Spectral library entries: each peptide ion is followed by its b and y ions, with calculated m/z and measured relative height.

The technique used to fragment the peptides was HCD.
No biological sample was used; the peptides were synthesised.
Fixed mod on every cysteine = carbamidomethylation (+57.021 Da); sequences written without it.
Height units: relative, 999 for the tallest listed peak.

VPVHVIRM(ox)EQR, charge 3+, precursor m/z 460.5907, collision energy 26
197.128	205	b2
296.197	26	b3
303.178	77	y2
424.724	51	y6^2
433.256	51	b4
474.258	154	y7^2
539.297	51	b9^2
542.788	718	y8^2
592.322	615	y9^2
640.848	999	y10^2

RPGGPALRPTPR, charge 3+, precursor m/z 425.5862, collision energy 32
175.119	150	y1
233.132	20	b5^2
235.640	80	y4^2
254.161	20	b2
268.651	30	b6^2
272.172	80	y2
313.690	10	y5^2
325.193	20	b7^2
368.204	150	b4
370.232	10	y6^2
373.219	30	y3
403.243	220	b8^2
454.277	30	y8^2
470.272	519	y4
482.788	20	y9^2
502.293	170	b10^2
511.299	180	y10^2
536.294	300	b6
550.820	70	b11^2
559.825	999	y11^2
649.378	100	b7

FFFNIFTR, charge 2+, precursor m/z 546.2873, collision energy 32
175.119	70	y1
276.167	50	y2
295.144	230	b2
423.235	210	y3
442.213	20	b3
536.319	130	y4
556.255	10	b4
650.362	350	y5
797.430	999	y6
944.499	170	y7

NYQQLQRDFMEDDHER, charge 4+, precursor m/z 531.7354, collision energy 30
175.119	357	y1
221.114	357	y3^2
278.114	357	b2
278.627	535	y4^2
304.162	214	y2
336.141	285	y5^2
400.662	178	y6^2
406.172	143	b3
441.220	678	y3
450.523	214	y10^3
466.182	250	y7^2
493.209	500	y11^3
530.904	535	y12^3
539.717	178	y8^2
556.247	464	y4
573.590	535	y13^3
597.230	36	y9^2
616.276	178	y14^3
670.630	71	y15^3
671.274	856	y5
675.281	107	y10^2
739.310	606	y11^2
795.852	999	y12^2
800.317	820	y6
859.881	500	y13^2
923.910	36	y14^2
931.357	250	y7

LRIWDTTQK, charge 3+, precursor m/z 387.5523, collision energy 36
147.113	210	y1
270.192	999	b2
275.171	158	y2
285.182	53	b4^2
342.695	13	b5^2
376.219	276	y3
383.277	223	b3
477.267	197	y4
569.356	92	b4
592.294	131	y5
684.383	289	b5

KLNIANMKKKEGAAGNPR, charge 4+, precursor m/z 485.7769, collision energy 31
175.119	50	y1
242.186	80	b2
257.640	10	y5^2
272.172	120	y2
385.891	10	y11^3
386.215	30	y3
433.592	10	b11^3
443.236	160	y4
450.238	50	y9^2
467.586	30	y13^3
491.265	70	y14^3
499.957	20	b14^3
514.273	240	y5
566.974	999	y16^3
578.333	60	y11^2
585.310	60	y6
589.330	30	b17^3
604.668	40	y17^3
642.332	150	y7
643.854	40	y12^2
700.875	80	y13^2
736.394	120	y14^2
771.374	90	y8
849.957	30	y16^2
899.469	30	y9
1027.564	10	y10

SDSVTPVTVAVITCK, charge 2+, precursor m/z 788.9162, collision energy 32
147.113	70	y1
203.066	210	b2
290.098	340	b3
307.143	110	y2
389.167	70	b4
408.191	220	y3
490.214	160	b5
521.275	220	y4
544.313	70	y10^2
594.836	30	y11^2
620.344	160	y5
691.381	210	y6
790.449	120	y7
891.497	280	y8
990.565	60	y9
1087.618	999	y10
1188.666	310	y11
1287.734	30	y12

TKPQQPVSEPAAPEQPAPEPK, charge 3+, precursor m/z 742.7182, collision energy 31
147.113	20	y1
230.150	140	b2
244.166	430	y2
319.679	30	y6^2
340.690	10	b6^2
390.224	10	b7^2
455.261	20	b4
470.261	340	y4
496.756	539	y9^2
498.261	60	b9^2
532.275	140	y10^2
541.298	60	y5
546.788	100	b10^2
582.306	70	b11^2
583.320	110	b5
616.320	160	y12^2
617.825	30	b12^2
638.351	779	y6
680.373	20	b6
779.441	120	b7
866.473	50	b8
895.452	130	y8
992.505	999	y9
995.516	350	b9
1063.542	160	y10
1134.579	60	y11
1163.605	70	b11
1231.632	120	y12
1234.643	180	b12
1447.706	20	y14

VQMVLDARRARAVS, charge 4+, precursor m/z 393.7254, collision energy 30
106.050	92	y1
205.118	31	y2
228.134	154	b2
296.182	845	y8^3
330.201	31	y6^2
334.525	31	y9^3
359.175	46	b3
372.220	108	y10^3
405.242	138	y11^3
432.257	61	y4
432.915	46	b11^3
443.770	446	y8^2
448.922	999	y12^3
456.594	31	b12^3
491.609	307	y13^3
501.284	77	y9^2
503.294	31	y5
557.826	246	y10^2
607.360	307	y11^2
672.880	61	y12^2

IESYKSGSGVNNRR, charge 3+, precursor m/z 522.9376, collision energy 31
175.119	60	y1
243.134	200	b2
330.166	70	b3
430.228	70	y8^2
473.744	310	y9^2
537.792	579	y10^2
619.323	220	y11^2
662.839	999	y12^2
727.361	460	y13^2

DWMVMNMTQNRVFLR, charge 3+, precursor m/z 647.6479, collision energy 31
175.119	70	y1
302.114	539	b2
433.154	150	b3
517.299	50	y8^2
532.222	30	b4
582.819	50	y9^2
639.840	240	y10^2
705.361	829	y11^2
754.895	859	y12^2
820.415	999	y13^2

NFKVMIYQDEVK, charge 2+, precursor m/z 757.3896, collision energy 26
147.113	100	y1
246.181	140	y2
262.119	240	b2
375.224	80	y3
390.214	180	b3
489.282	559	b4
570.281	20	b9^2
618.309	110	y5
620.323	160	b5
626.834	679	y10^2
634.803	20	b10^2
700.368	150	y11^2
733.407	170	b6
781.373	440	y6
894.457	300	y7
896.470	50	b7
1024.528	40	b8
1025.497	999	y8
1124.566	849	y9
1139.555	40	b9
1252.661	200	y10
1268.598	80	b10
1367.666	40	b11

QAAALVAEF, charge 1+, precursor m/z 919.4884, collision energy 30
166.086	269	y1
200.103	397	b2
271.140	577	b3
342.177	935	b4
455.261	999	b5
554.330	679	b6
791.430	269	y8

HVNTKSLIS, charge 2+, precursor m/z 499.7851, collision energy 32
106.050	50	y1
110.071	999	Imm-H
219.134	260	y2
237.135	909	b2
290.664	50	b5^2
324.700	40	y6^2
334.180	190	b6^2
351.178	100	b3
381.721	330	y7^2
390.722	709	b7^2
447.264	260	b8^2
452.225	190	b4
547.345	70	y5
580.320	410	b5
648.393	50	y6
667.352	200	b6
762.436	519	y7
780.436	380	b7
861.504	110	y8